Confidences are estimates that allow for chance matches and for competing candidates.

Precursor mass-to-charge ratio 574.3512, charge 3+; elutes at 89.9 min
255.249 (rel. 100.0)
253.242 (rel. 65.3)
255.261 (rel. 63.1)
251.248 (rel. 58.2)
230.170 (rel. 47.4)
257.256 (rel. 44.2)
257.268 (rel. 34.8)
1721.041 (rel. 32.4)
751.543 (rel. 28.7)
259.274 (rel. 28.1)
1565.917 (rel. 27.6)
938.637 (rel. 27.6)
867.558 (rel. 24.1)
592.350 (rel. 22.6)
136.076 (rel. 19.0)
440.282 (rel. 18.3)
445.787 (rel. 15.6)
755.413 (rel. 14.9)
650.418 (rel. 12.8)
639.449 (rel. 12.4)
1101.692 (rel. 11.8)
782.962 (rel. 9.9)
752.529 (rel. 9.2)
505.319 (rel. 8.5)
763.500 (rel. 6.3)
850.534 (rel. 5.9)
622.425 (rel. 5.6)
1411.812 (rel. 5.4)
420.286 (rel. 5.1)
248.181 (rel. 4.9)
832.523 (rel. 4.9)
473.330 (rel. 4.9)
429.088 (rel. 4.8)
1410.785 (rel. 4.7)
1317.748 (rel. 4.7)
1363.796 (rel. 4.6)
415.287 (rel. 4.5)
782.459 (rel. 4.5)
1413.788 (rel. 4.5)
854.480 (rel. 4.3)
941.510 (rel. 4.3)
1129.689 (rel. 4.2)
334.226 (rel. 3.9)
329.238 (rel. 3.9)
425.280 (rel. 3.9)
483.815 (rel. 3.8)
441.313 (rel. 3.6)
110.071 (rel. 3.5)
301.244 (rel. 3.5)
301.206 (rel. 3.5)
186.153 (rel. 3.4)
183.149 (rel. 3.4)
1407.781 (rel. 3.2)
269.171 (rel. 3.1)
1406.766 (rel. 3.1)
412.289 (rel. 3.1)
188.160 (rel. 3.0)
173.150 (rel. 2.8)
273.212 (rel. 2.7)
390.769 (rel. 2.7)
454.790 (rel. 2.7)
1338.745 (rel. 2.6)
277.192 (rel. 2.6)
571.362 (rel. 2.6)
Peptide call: [TMT6plex]-ARPLISVYSEK[TMT6plex] (99%)
PTMs: a TMT 6/10/11-plex tag on the N-terminus and a TMT 6/10/11-plex tag on K11; Theoretical neutral mass: 1720.0289 Da; Bond coverage: 7 of 10; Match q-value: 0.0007; Precursor neutral mass: 1720.032 Da; Cleavage: one end was not made by the enzyme; Order not shown by the fragments: R2-L4, E10-K11
Identified fragments:
505.319 → y2+
592.350 → y3+
755.413 → y4+
854.480 → y5+
941.510 → y6+
301.206 → b1+
334.226 → b4++
390.769 → b5++
867.558 → b6+
483.815 → b7++
1129.689 → b8+
440.282 → b2-NH3+
269.171 → b3-NH3++
650.418 → b4-NH3+
763.500 → b5-NH3+
850.534 → b6-NH3+
425.280 → b6-H2O++
273.212 → a1+
1101.692 → a8+
1721.041 → prec+
136.076 → Imm-Y
230.170 → tag ion

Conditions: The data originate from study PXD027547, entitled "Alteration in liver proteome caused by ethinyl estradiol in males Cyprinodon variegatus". The sample is from Cyprinodon variegatus. Proteolysis: trypsin. Run on LTQ Orbitrap Elite.